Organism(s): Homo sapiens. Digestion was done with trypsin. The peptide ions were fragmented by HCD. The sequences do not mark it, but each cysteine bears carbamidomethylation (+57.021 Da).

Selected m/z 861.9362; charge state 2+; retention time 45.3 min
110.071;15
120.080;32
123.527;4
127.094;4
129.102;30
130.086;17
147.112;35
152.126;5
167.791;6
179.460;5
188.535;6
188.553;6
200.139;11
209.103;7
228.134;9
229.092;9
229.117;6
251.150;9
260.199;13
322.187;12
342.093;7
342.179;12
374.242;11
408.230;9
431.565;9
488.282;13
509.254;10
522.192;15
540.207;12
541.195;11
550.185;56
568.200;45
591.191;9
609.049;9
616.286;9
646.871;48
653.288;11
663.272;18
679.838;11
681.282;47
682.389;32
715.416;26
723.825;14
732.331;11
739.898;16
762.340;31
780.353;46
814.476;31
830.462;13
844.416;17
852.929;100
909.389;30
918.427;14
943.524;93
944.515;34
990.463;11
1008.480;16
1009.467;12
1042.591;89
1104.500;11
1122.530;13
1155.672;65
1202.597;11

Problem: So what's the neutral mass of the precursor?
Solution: The neutral mass is 1721.858 Da, from (m/z − 1.00728) × 2.

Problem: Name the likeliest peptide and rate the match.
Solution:
1. EN[+0.9840]DAHLVEVNLNNIK (confidence 99%)

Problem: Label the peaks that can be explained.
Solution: immonium H (110.071), y1-H2O (129.102), y1-NH3 (130.086), y1 (147.112), int. NL-CO (200.139), int. AH (209.103), int. NL (228.134), int. NN (229.092), int. VE (229.117), int. HL (251.150), y2 (260.199), int. AHL (322.187), b3-H2O (342.093), int. NLN (342.179), y3 (374.242), y4 (488.282), a5 (540.207), b5-H2O (550.185), b5 (568.200), y11²⁺ (646.871), a6 (653.288), b6-H2O (663.272), b6 (681.282), y12²⁺ (682.389), y6 (715.416), b13-NH3²⁺ (723.825), b13²⁺ (732.331), y13²⁺ (739.898), b7-H2O (762.340), b7 (780.353), y7 (814.476), prec-H2O²⁺ (852.929), b8 (909.389), y8 (943.524), b9-H2O (990.463), b9 (1008.480), y9 (1042.591), b10-H2O (1104.500), y10 (1155.672)

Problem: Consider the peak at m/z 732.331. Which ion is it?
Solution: m/z 732.331 is assigned as b13²⁺, that is, the first 13 residues (ENDAHLVEVNLNN), charge 2+.

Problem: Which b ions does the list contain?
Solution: b5, b6, b7, b8, b9 and b13.